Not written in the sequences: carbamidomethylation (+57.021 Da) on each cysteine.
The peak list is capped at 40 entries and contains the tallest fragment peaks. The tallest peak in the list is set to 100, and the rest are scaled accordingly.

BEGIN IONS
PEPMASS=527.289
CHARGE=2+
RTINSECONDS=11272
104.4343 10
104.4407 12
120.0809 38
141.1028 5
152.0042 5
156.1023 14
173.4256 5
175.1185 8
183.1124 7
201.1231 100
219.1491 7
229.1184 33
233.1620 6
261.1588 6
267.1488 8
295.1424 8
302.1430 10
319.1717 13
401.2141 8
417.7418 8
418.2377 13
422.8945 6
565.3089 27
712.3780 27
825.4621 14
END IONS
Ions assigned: 175.1185 is y1 +R | 319.1717 is y3 +GS | 418.2377 is y4 +V | 565.3089 is y5 +F | 712.3780 is y6 +F | 825.4621 is y7 +L | 229.1184 is b2 +DI | 302.1430 is y3-17 | 401.2141 is y4-17 | 201.1231 is a2 | 261.1588 is internal-LF | 267.1488 is internal-FF-28 | 295.1424 is internal-FF | 120.0809 is Imm-F
Candidate peptides:
1. DILFFVGSR: 99%
Modifications: none
Formula: C50H76N12O13
Theoretical neutral mass: 1052.5655 Da
Intensity explained: 79%
Cleavages seen: 6 of 8
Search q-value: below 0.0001
Observed mass: 1052.563 Da

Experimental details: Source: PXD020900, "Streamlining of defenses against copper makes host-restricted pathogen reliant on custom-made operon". The sample was taken from Bordetella bronchiseptica. The sample: material: cells; medium: Stainer-Scholte medium. The sample was digested using trypsin. Acquisition was done on Q Exactive.